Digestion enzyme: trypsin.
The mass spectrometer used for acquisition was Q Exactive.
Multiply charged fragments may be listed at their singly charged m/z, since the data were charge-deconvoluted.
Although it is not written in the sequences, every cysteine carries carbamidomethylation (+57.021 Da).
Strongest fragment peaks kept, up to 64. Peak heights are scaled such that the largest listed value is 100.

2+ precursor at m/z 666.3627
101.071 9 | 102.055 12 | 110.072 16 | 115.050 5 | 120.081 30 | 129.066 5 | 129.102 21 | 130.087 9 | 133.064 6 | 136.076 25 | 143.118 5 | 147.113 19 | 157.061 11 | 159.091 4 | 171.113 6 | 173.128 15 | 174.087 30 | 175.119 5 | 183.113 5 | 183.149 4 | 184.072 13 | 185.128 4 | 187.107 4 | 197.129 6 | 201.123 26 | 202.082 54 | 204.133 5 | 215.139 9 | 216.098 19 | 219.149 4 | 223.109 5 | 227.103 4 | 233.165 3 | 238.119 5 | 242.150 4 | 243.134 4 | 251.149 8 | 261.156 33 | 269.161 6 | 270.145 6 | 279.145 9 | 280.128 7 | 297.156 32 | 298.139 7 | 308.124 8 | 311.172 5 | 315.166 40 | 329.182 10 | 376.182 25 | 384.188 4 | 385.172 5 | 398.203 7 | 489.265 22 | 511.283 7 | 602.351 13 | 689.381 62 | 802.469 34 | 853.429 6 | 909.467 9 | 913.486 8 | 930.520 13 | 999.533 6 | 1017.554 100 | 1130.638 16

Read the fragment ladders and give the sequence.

Precursor neutral mass is 1330.711 Da (m/z 666.3627, charge state 2+).

y series | from C-terminus | start H2O + H+ (19.018):
y1 147.113: +128.095 = K
y2 204.133: +57.020 = G
y3 261.156: +57.023 = G
y4 376.182: +115.026 = D
y5 489.265: +113.083 = L/I
y6 602.351: +113.086 = L/I
y7 689.381: +87.030 = S
y8 802.469: +113.088 = L/I
y9 930.520: +128.051 = Q
y10 1017.554: +87.034 = S
y11 1130.638: +113.084 = L/I
From the last y ion to the whole peptide (MH+): 201.08 = a gap (could be N + S, in either order)

Start at 1.007 (a proton) and follow the b series from the N-terminus:
b2 202.082: +201.075 = a gap (could be N + S, in either order)
b3 315.166: +113.084 = L/I

So far the sequence reads [201.075 Da]LSQLSLLDGGK, with masses in place of the unread parts. Leu and Ile weigh the same, so both are written L.

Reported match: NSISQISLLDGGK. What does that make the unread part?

201.075 = NS (calculated 201.075)
Peptide mass: 1330.709 Da (calculated).

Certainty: 0.99
Fragment matches:
y10: 1017.554
y7: 689.381
b2: 202.082
b3: 315.166
y8: 802.469
y3: 261.156
b3-H2O: 297.156
a2: 174.087
internal SI: 201.123
y4: 376.182
y5: 489.265
y1-H2O: 129.102
y1: 147.113
internal SQ: 216.098
y11: 1130.638
internal SI-CO: 173.128
b2-H2O: 184.072
y6: 602.351
y9: 930.520
internal ISQ: 329.182
Imm-Q: 101.071
y1-NH3: 130.087
b3-NH3: 298.139
y2: 204.133
b4-NH3: 385.172
internal SI-H2O: 183.113
internal GG: 115.050
internal ISQ-H2O: 311.172
internal QI: 242.150
b4-H2O: 384.188
y2-NH3: 187.107